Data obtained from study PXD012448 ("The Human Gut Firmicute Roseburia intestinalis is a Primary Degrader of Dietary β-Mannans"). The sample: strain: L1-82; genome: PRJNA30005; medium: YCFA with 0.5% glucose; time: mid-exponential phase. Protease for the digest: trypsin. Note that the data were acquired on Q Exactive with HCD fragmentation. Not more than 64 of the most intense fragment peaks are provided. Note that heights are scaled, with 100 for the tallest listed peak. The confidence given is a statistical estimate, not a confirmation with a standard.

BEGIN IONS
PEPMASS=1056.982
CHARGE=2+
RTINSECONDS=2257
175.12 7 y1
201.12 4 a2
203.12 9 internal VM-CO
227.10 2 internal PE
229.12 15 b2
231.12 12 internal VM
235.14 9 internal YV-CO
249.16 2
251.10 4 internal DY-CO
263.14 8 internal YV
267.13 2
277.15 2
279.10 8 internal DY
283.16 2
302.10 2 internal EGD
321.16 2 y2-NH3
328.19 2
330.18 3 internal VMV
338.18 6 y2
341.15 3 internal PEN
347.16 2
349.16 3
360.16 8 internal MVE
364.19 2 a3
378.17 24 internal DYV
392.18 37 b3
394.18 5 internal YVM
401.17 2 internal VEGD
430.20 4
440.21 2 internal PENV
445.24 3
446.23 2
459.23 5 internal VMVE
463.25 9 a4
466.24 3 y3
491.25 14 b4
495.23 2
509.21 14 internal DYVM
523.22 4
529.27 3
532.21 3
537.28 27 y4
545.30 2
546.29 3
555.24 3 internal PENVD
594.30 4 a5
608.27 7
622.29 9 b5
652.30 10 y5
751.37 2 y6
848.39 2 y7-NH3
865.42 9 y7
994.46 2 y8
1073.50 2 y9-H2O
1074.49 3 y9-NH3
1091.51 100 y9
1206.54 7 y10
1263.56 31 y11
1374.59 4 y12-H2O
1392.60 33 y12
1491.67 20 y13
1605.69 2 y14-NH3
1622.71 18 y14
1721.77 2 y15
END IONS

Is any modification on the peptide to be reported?
No, none.

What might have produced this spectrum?
IDYVMVEGDPENVDAQYR (99%)

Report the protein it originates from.
D-galactose/methyl-galactoside binding periplasmic protein MglB (mglB_1, C7G6J4), residues 220 to 237.

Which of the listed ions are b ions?
b2, b3, b4 and b5.

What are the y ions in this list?
y1, y2, y3, y4, y5, y6, y7, y8, y9, y10, y11, y12, y13, y14 and y15.

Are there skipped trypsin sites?
Zero missed sites.